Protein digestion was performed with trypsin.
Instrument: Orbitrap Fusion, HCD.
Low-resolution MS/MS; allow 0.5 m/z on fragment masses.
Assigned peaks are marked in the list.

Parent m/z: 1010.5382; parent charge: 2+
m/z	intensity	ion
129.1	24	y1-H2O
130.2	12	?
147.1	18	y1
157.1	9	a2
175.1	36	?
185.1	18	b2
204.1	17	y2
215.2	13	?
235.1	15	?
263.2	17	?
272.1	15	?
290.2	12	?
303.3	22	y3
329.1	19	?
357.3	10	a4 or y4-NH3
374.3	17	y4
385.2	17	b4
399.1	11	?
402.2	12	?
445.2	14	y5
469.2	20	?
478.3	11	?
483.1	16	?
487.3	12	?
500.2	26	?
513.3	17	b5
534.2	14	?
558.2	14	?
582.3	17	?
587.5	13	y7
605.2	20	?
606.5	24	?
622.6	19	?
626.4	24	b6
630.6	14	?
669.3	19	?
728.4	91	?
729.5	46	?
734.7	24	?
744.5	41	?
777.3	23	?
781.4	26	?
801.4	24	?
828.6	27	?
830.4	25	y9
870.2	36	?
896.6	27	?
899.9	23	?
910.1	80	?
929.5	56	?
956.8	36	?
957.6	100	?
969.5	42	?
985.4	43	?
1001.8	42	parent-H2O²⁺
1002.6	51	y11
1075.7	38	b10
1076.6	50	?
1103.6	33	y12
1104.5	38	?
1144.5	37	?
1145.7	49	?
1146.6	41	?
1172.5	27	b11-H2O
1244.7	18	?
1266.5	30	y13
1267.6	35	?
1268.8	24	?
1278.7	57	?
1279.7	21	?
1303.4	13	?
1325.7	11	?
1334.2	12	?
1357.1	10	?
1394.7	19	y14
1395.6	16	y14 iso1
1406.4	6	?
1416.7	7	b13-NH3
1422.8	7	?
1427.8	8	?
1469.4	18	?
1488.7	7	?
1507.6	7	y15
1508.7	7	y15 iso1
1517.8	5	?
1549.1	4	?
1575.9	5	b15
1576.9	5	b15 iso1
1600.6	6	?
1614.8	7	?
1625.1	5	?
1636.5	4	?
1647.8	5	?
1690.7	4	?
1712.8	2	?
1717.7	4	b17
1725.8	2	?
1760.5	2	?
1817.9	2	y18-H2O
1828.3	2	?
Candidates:
1. AIAEQLKYTGN(+0.98)KDAAAAVGK, probability 0.95
Modified residues: deamidation on N11; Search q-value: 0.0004; Stretches of unproven order: A1-I2, A3-E4, K12-D13